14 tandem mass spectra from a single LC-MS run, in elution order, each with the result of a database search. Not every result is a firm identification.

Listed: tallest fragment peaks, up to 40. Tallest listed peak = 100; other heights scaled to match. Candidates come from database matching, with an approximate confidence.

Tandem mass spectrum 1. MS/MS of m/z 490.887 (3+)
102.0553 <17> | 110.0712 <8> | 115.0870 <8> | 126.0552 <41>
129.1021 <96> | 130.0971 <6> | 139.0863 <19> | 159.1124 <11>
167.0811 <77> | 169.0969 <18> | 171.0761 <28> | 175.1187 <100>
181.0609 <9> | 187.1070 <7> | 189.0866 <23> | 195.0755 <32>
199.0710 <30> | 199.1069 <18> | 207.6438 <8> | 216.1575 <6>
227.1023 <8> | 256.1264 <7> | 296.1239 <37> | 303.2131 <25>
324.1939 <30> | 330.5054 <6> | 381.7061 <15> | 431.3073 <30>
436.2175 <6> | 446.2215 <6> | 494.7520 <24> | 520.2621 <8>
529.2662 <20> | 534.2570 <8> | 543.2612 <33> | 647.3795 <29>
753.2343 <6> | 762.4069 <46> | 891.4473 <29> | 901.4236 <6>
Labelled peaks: 175.12 (y1), 303.21 (y2), 431.31 (y3), 216.16 (y3^2+), 647.38 (y5), 324.19 (y5^2+), 762.41 (y6), 381.71 (y6^2+), 891.45 (y7), 494.75 (y8^2+), 207.64 (y3-NH3^2+), 529.27 (y9-H3PO4^2+), 199.07 (b2-H2O), 102.06 (a1), 189.09 (a2), 159.11 (internal SV-CO), 169.10 (internal SV-H2O), 187.11 (internal SV), 199.11 (internal PE-CO), 227.10 (internal PE)
Putative IDs:
#1 ESVS(+79.97)PEDSEKKR 0.98
PTMs: phosphorylation on S4
Species: Homo sapiens

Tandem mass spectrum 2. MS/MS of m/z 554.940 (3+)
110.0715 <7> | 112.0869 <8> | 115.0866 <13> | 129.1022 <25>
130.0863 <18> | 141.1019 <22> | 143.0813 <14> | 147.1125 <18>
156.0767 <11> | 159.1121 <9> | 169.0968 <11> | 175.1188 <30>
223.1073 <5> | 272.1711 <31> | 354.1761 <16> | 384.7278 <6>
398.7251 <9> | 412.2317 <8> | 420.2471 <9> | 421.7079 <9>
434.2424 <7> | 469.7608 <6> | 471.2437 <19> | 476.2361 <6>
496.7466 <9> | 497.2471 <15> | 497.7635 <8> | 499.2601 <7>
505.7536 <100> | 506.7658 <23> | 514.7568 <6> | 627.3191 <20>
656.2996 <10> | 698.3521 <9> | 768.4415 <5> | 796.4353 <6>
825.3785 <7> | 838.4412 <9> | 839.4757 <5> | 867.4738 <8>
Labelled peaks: 175.12 (y1), 272.17 (y2), 796.44 (b9), 398.73 (b9^2+), 867.47 (b10), 434.24 (b10^2+), 469.76 (b11^2+), 412.23 (y4-H3PO4), 499.26 (y5-H3PO4), 627.32 (y7-H3PO4), 698.35 (y8-H3PO4), 768.44 (a9), 112.09 (R-NH3 immonium)
Putative IDs:
#1 GSGKRPAAAAAAGSAS(+79.97)PR 0.85
#2 GSGKRPAAAAAAGS(+79.97)ASPR 0.05
The fragments leave the site open.
PTMs: phosphorylation on S16
Species: Homo sapiens

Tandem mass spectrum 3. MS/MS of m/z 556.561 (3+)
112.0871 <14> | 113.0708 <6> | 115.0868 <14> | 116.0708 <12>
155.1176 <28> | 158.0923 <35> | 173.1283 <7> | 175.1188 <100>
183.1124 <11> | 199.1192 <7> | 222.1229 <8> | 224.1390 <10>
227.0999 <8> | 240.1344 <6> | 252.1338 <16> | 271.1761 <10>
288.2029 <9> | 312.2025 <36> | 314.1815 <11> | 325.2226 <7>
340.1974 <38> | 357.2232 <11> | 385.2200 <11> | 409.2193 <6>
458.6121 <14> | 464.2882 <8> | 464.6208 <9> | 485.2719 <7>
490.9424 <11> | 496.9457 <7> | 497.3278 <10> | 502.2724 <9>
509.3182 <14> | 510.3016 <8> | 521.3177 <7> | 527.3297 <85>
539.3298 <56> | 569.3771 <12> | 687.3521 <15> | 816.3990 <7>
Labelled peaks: 175.12 (y1), 502.27 (y4), 687.35 (y6), 816.40 (y7), 158.09 (y1-NH3), 112.09 (R-NH3 immonium)
Putative IDs:
#1 NEGSES(+79.97)APEGQAQQR 0.65
#2 NEGS(+79.97)ESAPEGQAQQR 0.25
The fragments leave the site open.
Species: Homo sapiens

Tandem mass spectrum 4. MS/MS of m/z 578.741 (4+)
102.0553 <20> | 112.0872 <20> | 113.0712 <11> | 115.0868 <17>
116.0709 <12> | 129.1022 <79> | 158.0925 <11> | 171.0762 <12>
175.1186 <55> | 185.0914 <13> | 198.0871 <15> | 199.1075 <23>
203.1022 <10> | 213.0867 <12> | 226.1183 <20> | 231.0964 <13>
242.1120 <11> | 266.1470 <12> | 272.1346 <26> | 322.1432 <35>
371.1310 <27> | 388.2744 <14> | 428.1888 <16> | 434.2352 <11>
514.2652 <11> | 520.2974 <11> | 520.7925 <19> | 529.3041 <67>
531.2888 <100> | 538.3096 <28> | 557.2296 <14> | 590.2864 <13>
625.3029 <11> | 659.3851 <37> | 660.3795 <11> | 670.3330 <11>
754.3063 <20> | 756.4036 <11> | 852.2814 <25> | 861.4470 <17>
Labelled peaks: 175.12 (y1), 434.24 (y4), 531.29 (y5), 266.15 (y5^2+), 659.39 (y6), 861.45 (y8), 625.30 (y12^2+), 272.13 (b2), 158.09 (y1-NH3), 514.27 (y5-NH3), 756.40 (y7-H2O), 428.19 (b4-H3PO4), 557.23 (b5-H3PO4), 852.28 (b7-H3PO4), 102.06 (E immonium), 112.09 (R-NH3 immonium)
Putative IDs:
#1 RDS(+79.97)SES(+79.97)QLASTESDKPTTGR 0.50
#2 RDSS(+79.97)ES(+79.97)QLASTESDKPTTGR 0.45
The fragments leave the site open.
Species: Homo sapiens

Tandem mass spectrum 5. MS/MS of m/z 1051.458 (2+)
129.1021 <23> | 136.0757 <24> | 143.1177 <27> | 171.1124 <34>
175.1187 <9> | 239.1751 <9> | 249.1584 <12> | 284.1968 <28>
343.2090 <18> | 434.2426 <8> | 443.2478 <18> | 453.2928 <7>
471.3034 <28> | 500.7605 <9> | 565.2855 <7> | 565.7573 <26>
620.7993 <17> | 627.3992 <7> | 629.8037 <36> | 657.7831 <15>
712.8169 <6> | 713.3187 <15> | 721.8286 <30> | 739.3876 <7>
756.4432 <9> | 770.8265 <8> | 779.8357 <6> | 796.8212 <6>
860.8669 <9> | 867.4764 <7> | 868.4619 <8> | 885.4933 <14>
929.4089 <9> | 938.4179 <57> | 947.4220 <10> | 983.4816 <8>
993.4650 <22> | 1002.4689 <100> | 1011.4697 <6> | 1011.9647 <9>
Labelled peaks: 471.30 (y4), 627.40 (y5), 756.44 (y6), 885.49 (y7), 500.76 (y8^2+), 565.29 (y9^2+), 629.80 (y10^2+), 770.83 (y12^2+), 171.11 (b2), 284.20 (b3), 129.10 (y1-H2O), 453.29 (y4-H2O), 867.48 (y7-H2O), 868.46 (y7-NH3), 983.48 (y8-NH3), 620.80 (y10-H2O^2+), 721.83 (y12-H3PO4^2+), 860.87 (y14-H3PO4^2+), 929.41 (b16-H3PO4^2+), 143.12 (a2), 1002.47 (precursor-H3PO4^2+), 136.08 (Y immonium)
Putative IDs:
#1 GLLYDS(+79.97)DEEDEERPARK 0.99
PTMs: phosphorylation on S6
Species: Homo sapiens

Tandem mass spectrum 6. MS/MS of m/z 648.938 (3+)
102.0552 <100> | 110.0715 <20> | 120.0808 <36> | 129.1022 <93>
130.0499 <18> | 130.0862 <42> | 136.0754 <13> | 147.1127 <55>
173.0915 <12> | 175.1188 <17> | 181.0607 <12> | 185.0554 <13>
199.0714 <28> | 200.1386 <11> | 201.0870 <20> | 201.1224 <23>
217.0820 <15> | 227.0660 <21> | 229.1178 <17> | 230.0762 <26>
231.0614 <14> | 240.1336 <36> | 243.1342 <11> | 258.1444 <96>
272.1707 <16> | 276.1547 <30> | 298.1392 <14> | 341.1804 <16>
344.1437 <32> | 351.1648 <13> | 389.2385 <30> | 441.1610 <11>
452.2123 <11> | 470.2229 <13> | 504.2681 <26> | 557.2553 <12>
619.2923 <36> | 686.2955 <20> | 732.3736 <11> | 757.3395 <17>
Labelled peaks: 147.11 (y1), 276.15 (y2), 389.24 (y3), 504.27 (y4), 619.29 (y5), 732.37 (y6), 258.14 (b2), 129.10 (y1-H2O), 130.09 (y1-NH3), 240.13 (b2-H2O), 341.18 (b3-H3PO4), 470.22 (b4-H3PO4), 557.26 (b5-H3PO4), 686.30 (b6-H3PO4), 757.34 (b7-H3PO4), 173.09 (internal EA-CO), 199.07 (internal ES-H2O), 201.09 (internal EA), 201.12 (internal LD-CO), 217.08 (internal ES), 229.12 (internal LD), 230.08 (internal DN), 231.06 (internal DD), 243.13 (internal LE), 344.14 (internal LDD), 102.06 (E immonium)
Putative IDs:
#1 KET(+79.97)ESEAEDNLDDLEK 0.65
#2 KETES(+79.97)EAEDNLDDLEK 0.35
The fragments leave the site open.
Species: Homo sapiens

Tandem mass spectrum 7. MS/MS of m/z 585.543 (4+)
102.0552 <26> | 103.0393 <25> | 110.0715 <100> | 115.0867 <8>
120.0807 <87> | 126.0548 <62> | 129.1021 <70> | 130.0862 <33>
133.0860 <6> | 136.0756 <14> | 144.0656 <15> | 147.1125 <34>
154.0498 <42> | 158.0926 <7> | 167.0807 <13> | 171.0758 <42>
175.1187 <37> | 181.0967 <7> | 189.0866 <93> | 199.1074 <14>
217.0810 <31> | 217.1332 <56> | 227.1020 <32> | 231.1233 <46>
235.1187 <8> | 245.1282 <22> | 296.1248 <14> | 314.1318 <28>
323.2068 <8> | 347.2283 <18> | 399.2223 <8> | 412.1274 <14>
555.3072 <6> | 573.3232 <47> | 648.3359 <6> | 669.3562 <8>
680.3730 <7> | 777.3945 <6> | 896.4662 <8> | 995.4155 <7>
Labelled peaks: 147.11 (y1), 347.23 (y3), 573.32 (y5), 217.08 (b2), 314.13 (b3), 129.10 (y1-H2O), 130.09 (y1-NH3), 555.31 (y5-H2O), 296.12 (b3-H2O), 189.09 (a2), 199.11 (internal EP-CO), 217.13 (internal PF-CO), 227.10 (internal EP), 235.12 (internal HP), 245.13 (internal PF), 323.21 (internal PPK), 412.13 (internal PFS(+79.97)), 680.37 (internal PSLRPE), 102.06 (E immonium), 110.07 (H immonium), 120.08 (F immonium)
Putative IDs:
#1 SEPFS(+79.97)PSLRPEPPKHPESIK 0.50
#2 SEPFSPS(+79.97)LRPEPPKHPESIK 0.40
The fragments leave the site open.
Species: Homo sapiens

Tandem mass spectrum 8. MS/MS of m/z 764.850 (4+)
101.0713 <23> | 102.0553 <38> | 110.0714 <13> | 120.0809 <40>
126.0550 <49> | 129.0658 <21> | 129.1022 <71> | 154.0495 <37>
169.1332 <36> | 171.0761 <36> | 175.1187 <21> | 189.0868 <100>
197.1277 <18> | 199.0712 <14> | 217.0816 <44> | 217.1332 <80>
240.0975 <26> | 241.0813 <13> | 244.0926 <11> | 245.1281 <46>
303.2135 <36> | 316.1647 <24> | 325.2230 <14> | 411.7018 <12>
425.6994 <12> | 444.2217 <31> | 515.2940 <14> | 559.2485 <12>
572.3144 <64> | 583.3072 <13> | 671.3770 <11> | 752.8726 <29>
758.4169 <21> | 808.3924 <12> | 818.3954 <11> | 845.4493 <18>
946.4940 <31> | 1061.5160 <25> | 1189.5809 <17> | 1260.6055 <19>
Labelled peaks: 303.21 (y2), 515.29 (y4), 572.31 (y5), 671.38 (y6), 758.42 (y7), 845.45 (y8), 946.49 (y9), 316.16 (y9^3+), 1061.52 (y10), 1189.58 (y11), 1260.61 (y12), 752.87 (y14^2+), 217.08 (b2), 129.10 (y1-H2O), 808.39 (y15-NH3^2+), 199.07 (b2-H2O), 189.09 (a2), 169.13 (internal PV-CO), 197.13 (internal PV), 217.13 (internal PF-CO), 244.09 (internal QD), 245.13 (internal PF), 325.22 (internal PVK), 444.22 (internal QPFA), 559.25 (internal PFAQD), 583.31 (internal PVKEE), 101.07 (Q immonium), 102.06 (E immonium), 120.08 (F immonium)
Putative IDs:
#1 SEPVKEES(+79.97)SELEQPFAQDTSSVGPDRK 0.45
#2 SEPVKEESS(+79.97)ELEQPFAQDTSSVGPDRK 0.40
The fragments leave the site open.

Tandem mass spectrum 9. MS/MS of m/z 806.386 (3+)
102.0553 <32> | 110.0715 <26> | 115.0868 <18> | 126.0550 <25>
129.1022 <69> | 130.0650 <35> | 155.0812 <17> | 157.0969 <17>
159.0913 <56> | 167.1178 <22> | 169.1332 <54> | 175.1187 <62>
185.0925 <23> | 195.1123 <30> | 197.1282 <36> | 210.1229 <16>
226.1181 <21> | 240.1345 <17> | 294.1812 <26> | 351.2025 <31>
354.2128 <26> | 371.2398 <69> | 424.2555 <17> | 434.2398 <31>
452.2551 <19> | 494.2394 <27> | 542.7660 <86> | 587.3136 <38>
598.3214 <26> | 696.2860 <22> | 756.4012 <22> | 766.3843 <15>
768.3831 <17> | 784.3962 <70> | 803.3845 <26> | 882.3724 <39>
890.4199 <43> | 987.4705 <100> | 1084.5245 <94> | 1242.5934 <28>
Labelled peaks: 175.12 (y1), 371.24 (y3), 587.31 (y5), 803.38 (y7), 890.42 (y8), 987.47 (y9), 494.24 (y9^2+), 1084.52 (y10), 542.77 (y10^2+), 1242.59 (y12), 768.38 (y15^2+), 882.37 (b7), 354.21 (y3-NH3), 598.32 (b6-H3PO4), 784.40 (b7-H3PO4), 129.10 (internal VG-CO), 157.10 (internal VG), 167.12 (internal PP-CO), 169.13 (internal PV-CO), 185.09 (internal PS), 195.11 (internal PP), 197.13 (internal PV), 294.18 (internal PPV), 351.20 (internal PPVG), 102.06 (E immonium), 159.09 (W immonium)
Putative IDs:
#1 KIS(+79.97)SEAWPPVGTPPSSESEPVR 0.45
#2 KISS(+79.97)EAWPPVGTPPSSESEPVR 0.45
The fragments leave the site open.
Species: Homo sapiens

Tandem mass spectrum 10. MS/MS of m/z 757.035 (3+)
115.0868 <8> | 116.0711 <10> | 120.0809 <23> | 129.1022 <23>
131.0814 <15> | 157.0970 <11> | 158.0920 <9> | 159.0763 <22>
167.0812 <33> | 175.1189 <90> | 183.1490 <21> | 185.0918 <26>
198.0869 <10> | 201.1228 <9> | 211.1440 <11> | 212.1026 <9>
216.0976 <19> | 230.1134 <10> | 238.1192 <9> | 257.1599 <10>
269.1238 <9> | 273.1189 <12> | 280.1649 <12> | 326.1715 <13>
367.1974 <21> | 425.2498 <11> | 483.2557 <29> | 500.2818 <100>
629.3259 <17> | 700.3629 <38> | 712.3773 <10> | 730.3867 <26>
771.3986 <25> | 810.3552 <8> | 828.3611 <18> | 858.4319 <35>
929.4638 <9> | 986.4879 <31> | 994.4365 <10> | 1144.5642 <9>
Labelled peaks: 175.12 (y1), 500.28 (y4), 629.33 (y5), 700.36 (y6), 771.40 (y7), 858.43 (y8), 929.46 (y9), 986.49 (y10), 1144.56 (y12), 257.16 (b2), 828.36 (b7), 158.09 (y1-NH3), 273.12 (y2-NH3), 483.26 (y4-NH3), 120.08 (b2-H2O^2+), 425.25 (b4-H3PO4), 730.39 (b7-H3PO4), 810.36 (b7-H2O), 994.44 (b9-H2O), 131.08 (internal SA-CO), 157.10 (internal PS-CO), 159.08 (internal SA), 167.08 (internal PS-H2O), 183.15 (internal PL-CO), 185.09 (internal PS), 198.09 (internal SAG-H2O), 201.12 (internal SL), 211.14 (internal PL), 212.10 (internal ASA-H2O), 216.10 (internal SAG), 230.11 (internal ASA), 326.17 (internal PLD)
Putative IDs:
#1 KQS(+79.97)VFSAPSLSAGASAAEPLDR 0.90
#2 KQSVFS(+79.97)APSLSAGASAAEPLDR 0.10
The fragments leave the site open.
PTMs: phosphorylation on S3
Species: Homo sapiens

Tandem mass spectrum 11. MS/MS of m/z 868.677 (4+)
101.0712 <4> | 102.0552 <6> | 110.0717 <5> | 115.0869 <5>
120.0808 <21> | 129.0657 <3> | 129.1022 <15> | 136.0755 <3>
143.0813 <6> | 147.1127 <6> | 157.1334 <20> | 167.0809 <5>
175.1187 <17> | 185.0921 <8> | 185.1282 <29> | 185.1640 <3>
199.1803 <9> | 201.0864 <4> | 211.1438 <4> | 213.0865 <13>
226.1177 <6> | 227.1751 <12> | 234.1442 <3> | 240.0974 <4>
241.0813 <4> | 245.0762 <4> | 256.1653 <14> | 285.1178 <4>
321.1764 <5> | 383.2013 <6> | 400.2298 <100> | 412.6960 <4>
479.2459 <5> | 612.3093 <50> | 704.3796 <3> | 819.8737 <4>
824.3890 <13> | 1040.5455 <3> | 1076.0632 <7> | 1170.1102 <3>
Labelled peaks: 175.12 (y1), 400.23 (y3), 612.31 (y5), 824.39 (y7), 412.70 (y7^2+), 185.13 (b2), 256.17 (b3), 383.20 (y3-NH3), 157.13 (a2), 115.09 (internal AA-CO), 129.07 (internal AG), 143.08 (internal AA), 185.09 (internal PD-CO), 201.09 (internal AE), 211.14 (internal LP), 213.09 (internal PD), 226.12 (internal PQ), 101.07 (Q immonium), 102.06 (E immonium), 120.08 (F immonium)
Putative IDs:
#1 LAAAEETAVS(+79.97)PRKS(+79.97)PRPAGPQLFLPDPDPQR 0.45
#2 LAAAEET(+79.97)AVS(+79.97)PRKSPRPAGPQLFLPDPDPQR 0.10
#3 LAAAEET(+79.97)AVSPRKS(+79.97)PRPAGPQLFLPDPDPQR 0.05
The fragments leave the site open.

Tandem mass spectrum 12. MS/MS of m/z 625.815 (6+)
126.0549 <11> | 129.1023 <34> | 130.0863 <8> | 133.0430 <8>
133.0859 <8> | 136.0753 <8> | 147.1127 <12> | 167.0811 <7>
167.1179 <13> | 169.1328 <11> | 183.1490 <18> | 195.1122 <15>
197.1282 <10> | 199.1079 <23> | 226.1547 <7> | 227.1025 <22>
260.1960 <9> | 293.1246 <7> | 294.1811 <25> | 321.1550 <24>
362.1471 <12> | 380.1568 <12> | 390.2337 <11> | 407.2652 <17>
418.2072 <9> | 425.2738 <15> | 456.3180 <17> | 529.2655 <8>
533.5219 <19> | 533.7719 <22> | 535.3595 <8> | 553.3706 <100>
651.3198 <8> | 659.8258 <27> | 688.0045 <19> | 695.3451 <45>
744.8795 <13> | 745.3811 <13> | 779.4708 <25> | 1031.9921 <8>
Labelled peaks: 147.11 (y1), 260.20 (y2), 456.32 (y4), 553.37 (y5), 779.47 (y7), 390.23 (y7^2+), 226.15 (b2), 659.83 (b12^2+), 695.35 (b13^2+), 744.88 (b14^2+), 129.10 (y1-H2O), 130.09 (y1-NH3), 167.12 (internal PP-CO), 169.13 (internal PV-CO), 195.11 (internal PP), 197.13 (internal PV), 199.11 (internal PE-CO), 227.10 (internal PE), 294.18 (internal PPV), 407.27 (internal PPVL), 133.04 (C(cam) immonium), 136.08 (Y immonium), 745.38 (b14^2+ isotope)
Putative IDs:
#1 KPSKYPLC(+57.02)SADAAVSTT(+79.97)PPGS(+79.97)PPPPPPLPEPPVLK 0.60
#2 KPSKYPLC(+57.02)SADAAVST(+79.97)TPPGS(+79.97)PPPPPPLPEPPVLK 0.10
#3 KPSKYPLC(+57.02)SADAAVS(+79.97)TTPPGS(+79.97)PPPPPPLPEPPVLK 0.10
#4 KPSKYPLC(+57.02)SADAAVST(+79.97)T(+79.97)PPGSPPPPPPLPEPPVLK 0.05
The fragments leave the site open.
Species: Homo sapiens

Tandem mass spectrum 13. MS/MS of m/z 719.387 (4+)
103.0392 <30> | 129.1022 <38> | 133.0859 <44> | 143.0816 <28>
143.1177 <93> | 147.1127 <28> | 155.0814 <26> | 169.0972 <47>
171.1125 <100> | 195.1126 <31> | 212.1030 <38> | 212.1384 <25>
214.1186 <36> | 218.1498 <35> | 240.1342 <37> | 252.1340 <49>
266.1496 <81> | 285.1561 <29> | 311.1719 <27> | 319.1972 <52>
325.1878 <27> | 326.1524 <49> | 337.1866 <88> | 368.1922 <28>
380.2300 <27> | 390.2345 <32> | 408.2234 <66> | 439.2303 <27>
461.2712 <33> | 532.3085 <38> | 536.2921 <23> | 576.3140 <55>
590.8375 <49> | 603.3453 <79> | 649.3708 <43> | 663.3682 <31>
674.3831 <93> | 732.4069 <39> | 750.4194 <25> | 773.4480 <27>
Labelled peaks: 147.11 (y1), 218.15 (y2), 319.20 (y3), 390.23 (y4), 461.27 (y5), 532.31 (y6), 603.35 (y7), 674.38 (y8), 773.45 (y9), 590.84 (y14^2+), 171.11 (b2), 129.10 (y1-H2O), 143.12 (a2), 212.10 (internal PGG), 214.12 (internal AAA), 240.13 (internal PAA), 266.15 (internal PPA), 285.16 (internal AAAA), 311.17 (internal PAAA), 325.19 (internal PGGL), 326.15 (internal PPM), 337.19 (internal PPAA), 408.22 (internal PPAAA), 536.29 (internal PPMPL), 649.37 (internal PPMPLL)
Putative IDs:
#1 AVTPPMPLLT(+79.97)PATPGGLPPAAAVAAAAATAK 0.35
#2 AVT(+79.97)PPMPLLTPATPGGLPPAAAVAAAAATAK 0.35
#3 AVTPPMPLLTPAT(+79.97)PGGLPPAAAVAAAAATAK 0.15
The fragments leave the site open.
Species: Homo sapiens

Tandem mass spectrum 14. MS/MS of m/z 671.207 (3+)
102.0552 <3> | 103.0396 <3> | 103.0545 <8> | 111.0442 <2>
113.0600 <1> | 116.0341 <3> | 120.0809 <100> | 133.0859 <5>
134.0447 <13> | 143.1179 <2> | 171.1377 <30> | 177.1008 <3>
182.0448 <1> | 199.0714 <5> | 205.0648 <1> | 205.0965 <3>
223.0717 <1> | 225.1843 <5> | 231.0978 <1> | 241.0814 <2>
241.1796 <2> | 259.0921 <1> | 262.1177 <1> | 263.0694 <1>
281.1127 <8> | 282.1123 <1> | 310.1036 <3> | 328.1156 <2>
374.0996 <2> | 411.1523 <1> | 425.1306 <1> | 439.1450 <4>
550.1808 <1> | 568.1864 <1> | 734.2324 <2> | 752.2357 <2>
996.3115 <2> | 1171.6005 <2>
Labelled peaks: 134.04 (y1), 281.11 (y2), 259.09 (b2), 116.03 (y1-H2O), 241.08 (b2-H2O), 328.12 (b3-H3PO4), 102.06 (a1), 231.10 (a2), 177.10 (internal GF-CO), 205.06 (internal M(+15.99)G), 205.10 (internal GF), 262.12 (internal GFG), 263.07 (internal DM(+15.99)), 120.08 (F immonium)
Putative IDs:
#1 EES(+79.97)EES(+79.97)DEDM(+15.99)GFGLFD 0.90
PTMs: phosphorylation on S3, phosphorylation on S6 and oxidation on M10

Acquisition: Taxonomy: Homo sapiens. Experimental condition: health: multiple myeloma; strain: MM.1S; extract: phosphopeptide enrichment (Fe3+-IMAC). Digestion: trypsin. The instrument was Q Exactive Plus, and the fragmentation method was HCD.